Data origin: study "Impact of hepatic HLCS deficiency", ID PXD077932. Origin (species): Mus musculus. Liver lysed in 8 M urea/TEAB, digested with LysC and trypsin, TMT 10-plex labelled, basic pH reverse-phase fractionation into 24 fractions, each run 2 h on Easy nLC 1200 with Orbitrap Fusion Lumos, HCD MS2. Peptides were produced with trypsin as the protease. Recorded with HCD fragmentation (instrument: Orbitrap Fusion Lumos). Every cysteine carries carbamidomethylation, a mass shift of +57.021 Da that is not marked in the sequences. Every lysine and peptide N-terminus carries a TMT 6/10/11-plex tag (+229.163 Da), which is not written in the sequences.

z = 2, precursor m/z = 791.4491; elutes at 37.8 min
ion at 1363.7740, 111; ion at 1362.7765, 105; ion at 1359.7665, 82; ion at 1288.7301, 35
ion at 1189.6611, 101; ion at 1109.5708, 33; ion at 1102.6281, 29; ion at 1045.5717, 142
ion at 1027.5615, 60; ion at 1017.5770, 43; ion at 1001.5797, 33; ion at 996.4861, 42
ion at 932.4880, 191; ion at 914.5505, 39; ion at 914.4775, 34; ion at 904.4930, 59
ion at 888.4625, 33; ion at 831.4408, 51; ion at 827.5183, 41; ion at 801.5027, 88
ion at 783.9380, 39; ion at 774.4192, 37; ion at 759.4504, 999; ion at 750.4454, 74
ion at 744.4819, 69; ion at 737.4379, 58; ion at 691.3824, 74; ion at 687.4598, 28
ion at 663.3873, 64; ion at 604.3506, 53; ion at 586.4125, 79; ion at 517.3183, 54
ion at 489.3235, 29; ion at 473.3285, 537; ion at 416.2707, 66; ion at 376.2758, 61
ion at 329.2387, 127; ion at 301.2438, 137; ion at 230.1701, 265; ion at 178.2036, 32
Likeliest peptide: VSTSSM[Oxidation]GTLPK (99%)
Elemental formula: C62[13C]8H122N14[15N]2O22S; Monoisotopic mass: 1580.8849 Da; Matched intensity: 80%; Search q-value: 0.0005; Organism: Mus musculus; Precursor neutral mass: 1580.884 Da
Fragment ions: whole tag = 230.1701, a1 = 301.2438, b1 = 329.2387, y1 = 376.2758, b2 = 416.2707, y2 = 473.3285, a3 = 489.3235, b3 = 517.3183, y3 = 586.4125, b4 = 604.3506, a5 = 663.3873, y4 = 687.4598, b5 = 691.3824, y5 = 744.4819, prec-CH4SO²⁺ = 759.4504, b6-CH4SO = 774.4192, y6-CH4SO = 827.5183, b7-CH4SO = 831.4408, y7-CH4SO = 914.5505, b8-CH4SO = 932.4880, b8 = 996.4861, y8-CH4SO = 1001.5797, b9-CH4SO = 1045.5717, y9-CH4SO = 1102.6281, b9 = 1109.5708, y10-CH4SO = 1189.6611